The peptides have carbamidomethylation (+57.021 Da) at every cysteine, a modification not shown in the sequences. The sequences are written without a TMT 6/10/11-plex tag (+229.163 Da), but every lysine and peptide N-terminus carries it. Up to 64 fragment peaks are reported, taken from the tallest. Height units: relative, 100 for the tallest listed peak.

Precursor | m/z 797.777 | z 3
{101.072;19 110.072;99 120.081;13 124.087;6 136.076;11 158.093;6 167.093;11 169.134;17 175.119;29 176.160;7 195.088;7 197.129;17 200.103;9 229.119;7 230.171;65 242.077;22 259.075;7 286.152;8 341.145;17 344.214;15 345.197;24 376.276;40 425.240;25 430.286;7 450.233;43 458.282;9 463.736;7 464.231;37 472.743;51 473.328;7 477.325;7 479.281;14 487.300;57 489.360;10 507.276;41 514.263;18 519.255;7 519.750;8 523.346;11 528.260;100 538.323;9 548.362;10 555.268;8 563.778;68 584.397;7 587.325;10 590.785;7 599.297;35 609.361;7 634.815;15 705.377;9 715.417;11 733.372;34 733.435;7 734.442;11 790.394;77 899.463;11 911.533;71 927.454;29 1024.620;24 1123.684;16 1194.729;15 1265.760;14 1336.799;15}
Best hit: NYPEGHQAAAVLPVLDLAQR (secure, 99%)
Theoretical neutral mass: 2390.2909 Da
Matched intensity: 76%
Cleavages seen: 14 of 19
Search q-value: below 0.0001
Labelled peaks:
- y1+ +R, 175.12
- y4+ +LAQ, 487.30
- y6+ +LD, 715.42
- y8+ +PV, 911.53
- y9+ +L, 1024.62
- y10+ +V, 1123.68
- y11+ +A, 1194.73
- y12+ +A, 1265.76
- y13+ +A, 1336.80
- b1+ +N, 344.21
- b2+ +Y, 507.28
- b4+ +PE, 733.37
- b5+ +G, 790.39
- b6+ +H, 927.45
- b6++, 464.23
- b7++ +Q, 528.26
- b8++ +A, 563.78
- b9++ +A, 599.30
- b10++ +A, 634.82
- y1-NH3+, 158.09
- y2-NH3+, 286.15
- b7-H2O++, 519.26
- b7-NH3++, 519.75
- b8-NH3++, 555.27
- b9-NH3++, 590.79
- a2+, 479.28
- a4+, 705.38
- a6+, 899.46
- internal GH-CO, 167.09
- internal PV-CO, 169.13
- internal GH, 195.09
- internal PV, 197.13
- internal QA, 200.10
- internal LD, 229.12
- internal PVLD, 425.24
- internal PVLDL, 538.32
- internal PVLDLA, 609.36
- Imm-Q, 101.07
- Imm-H, 110.07
- Imm-Y, 136.08
- tag ion, 230.17

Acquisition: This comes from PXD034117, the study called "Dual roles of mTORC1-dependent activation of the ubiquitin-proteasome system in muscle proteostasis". The material is from Mus musculus. Sample conditions: material: skeletal muscle. enzyme=trypsin. Instrument of acquisition: Q Exactive HF.